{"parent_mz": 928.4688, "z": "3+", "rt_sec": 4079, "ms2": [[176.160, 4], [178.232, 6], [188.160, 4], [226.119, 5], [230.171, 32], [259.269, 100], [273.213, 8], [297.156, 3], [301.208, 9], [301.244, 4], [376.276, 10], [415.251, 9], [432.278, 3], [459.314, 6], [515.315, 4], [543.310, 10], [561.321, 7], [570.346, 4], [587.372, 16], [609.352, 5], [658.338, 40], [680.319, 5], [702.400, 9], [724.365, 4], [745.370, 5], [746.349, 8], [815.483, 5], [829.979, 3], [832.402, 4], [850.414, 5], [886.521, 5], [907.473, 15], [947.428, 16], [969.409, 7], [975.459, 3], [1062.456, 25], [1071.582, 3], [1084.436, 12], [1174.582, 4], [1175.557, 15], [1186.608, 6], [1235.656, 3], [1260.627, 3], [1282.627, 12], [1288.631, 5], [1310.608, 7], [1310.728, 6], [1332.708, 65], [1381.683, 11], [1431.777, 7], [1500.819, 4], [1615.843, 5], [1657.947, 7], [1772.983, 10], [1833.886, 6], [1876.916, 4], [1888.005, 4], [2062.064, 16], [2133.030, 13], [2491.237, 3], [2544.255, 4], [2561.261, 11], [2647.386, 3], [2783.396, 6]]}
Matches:
1. (+229.16)-ANQNSSNDLLVPGAAQAIDQM(+15.99)K(+229.16) plus an aluminium ion in place of three protons (+23.958 Da), site not determined - 30%
Precursor neutral mass: 2782.385 Da
Fragment annotation: intact tag 230.171 | a1 273.213 | b1 301.208 | y1 376.276 | b2 415.251 | y2-CH4SO 459.314 | a3 515.315 | b3 543.310 | y3-CH4SO 587.372 | y4-CH4SO 702.400 | y5-CH4SO 815.483 | y6-CH4SO 886.521 | b8 1084.436 | b10 1310.608 | y11-CH4SO 1310.728 | b16 1833.886 | b19 2133.030 | prec 2783.396

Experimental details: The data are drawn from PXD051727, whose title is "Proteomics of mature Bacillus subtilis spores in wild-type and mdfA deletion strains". The material is from Bacillus subtilis PY79. Sample conditions: strain: PY79; material: mature spores; extract: high pH reversed-phase peptide fraction; fraction: 2. The protease used was trypsin. The mass spectrometer used for acquisition was Orbitrap Fusion.